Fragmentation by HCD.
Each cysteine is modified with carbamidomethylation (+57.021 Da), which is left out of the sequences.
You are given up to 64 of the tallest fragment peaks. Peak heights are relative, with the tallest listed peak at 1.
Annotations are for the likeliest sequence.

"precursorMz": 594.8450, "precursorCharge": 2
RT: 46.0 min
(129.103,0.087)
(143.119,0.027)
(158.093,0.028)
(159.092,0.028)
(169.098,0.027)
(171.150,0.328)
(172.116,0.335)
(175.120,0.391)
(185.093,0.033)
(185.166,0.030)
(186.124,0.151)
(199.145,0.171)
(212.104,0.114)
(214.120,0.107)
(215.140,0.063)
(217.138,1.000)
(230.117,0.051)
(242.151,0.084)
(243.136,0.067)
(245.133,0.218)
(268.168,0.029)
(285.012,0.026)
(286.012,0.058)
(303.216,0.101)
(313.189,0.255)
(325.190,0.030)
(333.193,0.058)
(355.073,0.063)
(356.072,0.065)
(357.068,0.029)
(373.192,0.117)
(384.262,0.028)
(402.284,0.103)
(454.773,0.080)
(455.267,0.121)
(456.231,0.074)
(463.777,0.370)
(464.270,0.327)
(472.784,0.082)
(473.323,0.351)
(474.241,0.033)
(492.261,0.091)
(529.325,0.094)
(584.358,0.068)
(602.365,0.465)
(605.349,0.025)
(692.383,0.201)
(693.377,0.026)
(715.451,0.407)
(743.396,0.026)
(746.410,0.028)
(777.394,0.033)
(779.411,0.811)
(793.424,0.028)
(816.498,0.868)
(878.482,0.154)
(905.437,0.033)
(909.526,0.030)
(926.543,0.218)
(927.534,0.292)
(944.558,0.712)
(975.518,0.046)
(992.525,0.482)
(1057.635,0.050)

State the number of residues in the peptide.
Residues: 10.

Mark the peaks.
158.093: y1-NH3; 175.120: y1; 212.104: QT-H2O internal; 215.140: TL internal; 217.138: a2; 230.117: QT internal; 242.151: IQ internal; 243.136: LE internal; 245.133: b2; 303.216: y2; 373.192: b3; 402.284: y3; 456.231: b4-H2O; 463.777: y8-H2O²⁺; 464.270: y8-NH3²⁺; 472.784: y8²⁺; 473.323: y4; 474.241: b4; 529.325: y9²⁺; 584.358: y5-H2O; 602.365: y5; 715.451: y6; 816.498: y7; 926.543: y8-H2O; 927.534: y8-NH3; 944.558: y8; 1057.635: y9

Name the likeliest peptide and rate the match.
MIQTLEAVKR
Certainty: firm, 99%
Close rivals: none